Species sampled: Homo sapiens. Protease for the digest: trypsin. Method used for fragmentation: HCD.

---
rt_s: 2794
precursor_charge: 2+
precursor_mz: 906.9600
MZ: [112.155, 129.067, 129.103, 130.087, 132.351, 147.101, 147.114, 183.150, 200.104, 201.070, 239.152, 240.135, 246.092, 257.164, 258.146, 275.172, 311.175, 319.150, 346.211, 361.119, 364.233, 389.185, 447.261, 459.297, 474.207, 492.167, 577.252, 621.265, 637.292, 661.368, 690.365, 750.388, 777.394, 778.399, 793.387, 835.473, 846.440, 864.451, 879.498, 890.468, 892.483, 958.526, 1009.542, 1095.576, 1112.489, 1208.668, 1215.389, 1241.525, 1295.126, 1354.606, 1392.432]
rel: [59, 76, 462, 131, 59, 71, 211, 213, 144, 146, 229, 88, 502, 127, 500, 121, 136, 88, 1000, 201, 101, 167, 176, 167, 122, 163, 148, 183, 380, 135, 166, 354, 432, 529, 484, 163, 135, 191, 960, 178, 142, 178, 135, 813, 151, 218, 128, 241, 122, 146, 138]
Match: MNMN[Deamidated]ILHQEELIAQK
Posterior probability: 98%
Could also be: nothing close
Modifications: deamidation on N4; Theoretical neutral mass: 1811.8910 Da; Explained intensity: 47%; Cleavages seen: 11 of 14; Protein: SURP and G-patch domain-containing protein 1 (SUGP1, Q8IWZ8); Location: 28-42; Protein's organism: Homo sapiens; Observed mass: 1811.905 Da; Residues the ladder does not order: M1-N2, M3-N4, Q8-E9
Annotation: y3+ at 346.211, y9+ at 1095.576, b2+ at 246.092, y2-NH3+ at 258.146, y1-H2O+ at 129.103, b10+ at 1241.525, y10+ at 1208.668, y1+ at 147.114, internal-NMN[Deamidated] at 361.119, b10++ at 621.265, y8+ at 958.526, y4+ at 459.297, b4+ at 492.167, b9+ at 1112.489, b11+ at 1354.606, y11++ at 661.368, y1-NH3+ at 130.087, y2-H2O+ at 257.164, y2+ at 275.172, internal-ILH at 364.233